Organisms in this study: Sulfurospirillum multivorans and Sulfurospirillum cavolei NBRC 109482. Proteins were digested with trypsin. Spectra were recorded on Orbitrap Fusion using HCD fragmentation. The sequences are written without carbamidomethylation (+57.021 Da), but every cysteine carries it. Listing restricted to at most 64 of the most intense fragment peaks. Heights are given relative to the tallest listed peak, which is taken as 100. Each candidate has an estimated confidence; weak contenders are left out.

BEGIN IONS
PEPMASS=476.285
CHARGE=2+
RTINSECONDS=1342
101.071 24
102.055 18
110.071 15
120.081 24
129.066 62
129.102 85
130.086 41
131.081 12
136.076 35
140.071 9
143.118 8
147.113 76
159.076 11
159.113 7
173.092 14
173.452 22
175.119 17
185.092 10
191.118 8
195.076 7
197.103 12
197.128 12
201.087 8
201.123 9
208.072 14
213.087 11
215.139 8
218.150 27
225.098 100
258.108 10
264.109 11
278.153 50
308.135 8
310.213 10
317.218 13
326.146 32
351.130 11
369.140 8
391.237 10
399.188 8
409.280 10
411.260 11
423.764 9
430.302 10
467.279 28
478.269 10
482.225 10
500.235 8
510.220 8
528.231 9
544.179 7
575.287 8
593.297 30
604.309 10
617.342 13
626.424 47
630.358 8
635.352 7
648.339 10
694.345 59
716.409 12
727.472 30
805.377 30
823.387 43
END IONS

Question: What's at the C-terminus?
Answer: K, lysine.

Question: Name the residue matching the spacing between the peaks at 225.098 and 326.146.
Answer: The gap amounts to 101.048; the matching residue is threonine (T) at residue mass 101.048.

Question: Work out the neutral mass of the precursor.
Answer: Neutral mass: 950.555 Da; formula: (m/z − 1.00728) × 2.

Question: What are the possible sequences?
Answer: SHTPVLVAK 0.99

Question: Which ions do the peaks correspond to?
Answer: 110.07 (imm(H)), 129.10 (y1-H2O), 130.09 (y1-NH3), 147.11 (y1), 197.10 (a2), 201.12 (y2-NH3), 218.15 (y2), 225.10 (b2), 308.14 (b3-H2O), 310.21 (int. PVL), 317.22 (y3), 326.15 (b3), 409.28 (int. PVLV), 411.26 (int. TPVL), 423.76 (y8-H2O²⁺), 430.30 (y4), 467.28 (p-H2O²⁺), 617.34 (b6-H2O), 626.42 (y6), 635.35 (b6), 716.41 (b7-H2O), 727.47 (y7)

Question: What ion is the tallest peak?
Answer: At m/z 225.098 the ion is b2, which denotes the first 2 residues (SH), charge 1+.

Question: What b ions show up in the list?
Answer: b2, b3 and b6.